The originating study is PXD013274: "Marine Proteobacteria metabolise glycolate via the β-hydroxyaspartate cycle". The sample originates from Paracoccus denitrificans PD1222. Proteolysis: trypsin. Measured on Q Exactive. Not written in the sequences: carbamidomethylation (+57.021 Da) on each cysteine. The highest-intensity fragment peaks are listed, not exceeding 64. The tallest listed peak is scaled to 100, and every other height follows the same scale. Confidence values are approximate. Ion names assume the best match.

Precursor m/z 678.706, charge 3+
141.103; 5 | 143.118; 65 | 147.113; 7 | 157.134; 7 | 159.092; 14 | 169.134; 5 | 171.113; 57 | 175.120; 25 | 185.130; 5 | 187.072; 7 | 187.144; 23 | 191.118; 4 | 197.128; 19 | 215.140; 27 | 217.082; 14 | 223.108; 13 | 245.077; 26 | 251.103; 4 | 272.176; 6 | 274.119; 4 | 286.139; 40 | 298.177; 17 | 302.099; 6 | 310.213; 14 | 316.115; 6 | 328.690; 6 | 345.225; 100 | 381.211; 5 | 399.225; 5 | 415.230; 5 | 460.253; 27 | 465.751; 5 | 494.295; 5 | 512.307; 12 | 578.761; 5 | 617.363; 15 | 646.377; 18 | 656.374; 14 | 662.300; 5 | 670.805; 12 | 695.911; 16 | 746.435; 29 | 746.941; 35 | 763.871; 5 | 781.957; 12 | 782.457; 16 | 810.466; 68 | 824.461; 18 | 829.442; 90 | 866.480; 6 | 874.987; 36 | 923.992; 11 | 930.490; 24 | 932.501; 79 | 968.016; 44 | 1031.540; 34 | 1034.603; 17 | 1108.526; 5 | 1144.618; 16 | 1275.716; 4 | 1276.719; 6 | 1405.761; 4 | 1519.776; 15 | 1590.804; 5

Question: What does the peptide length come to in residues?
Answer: It contains 20 residues.

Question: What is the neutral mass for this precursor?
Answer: 2033.096 Da [(m/z − 1.00728) × 3].

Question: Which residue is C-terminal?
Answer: Arginine, symbol R.

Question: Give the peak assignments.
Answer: 143.12 a(2); 169.13 internal PV-CO; 171.11 b(2); 175.12 y(1); 187.07 internal AD; 197.13 internal PV; 217.08 internal DE-CO; 245.08 internal DE; 286.14 b(3); 302.10 internal DEG; 316.12 internal ADE; 328.69 y(6)++; 345.23 y(3); 460.25 y(4); 646.38 y(12)++; 656.37 y(6); 695.91 y(13)++; 746.44 y(14)++; 746.94 y(14)++ 13C; 781.96 y(15)++; 782.46 y(15)++ 13C; 810.47 y(16)++; 824.46 y(8); 866.48 y(17)-NH3++; 874.99 y(17)++; 923.99 y(18)-NH3++; 930.49 b(19)++; 932.50 y(18)++; 968.02 y(19)++; 1034.60 y(10)

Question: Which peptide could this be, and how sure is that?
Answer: VADEGATVTRPLPAPVDGLR, probability 0.99

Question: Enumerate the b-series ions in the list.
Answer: b2, b3 and b19.

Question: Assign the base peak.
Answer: m/z 345.225, ion y(3), the last 3 residues (GLR), charge 1+.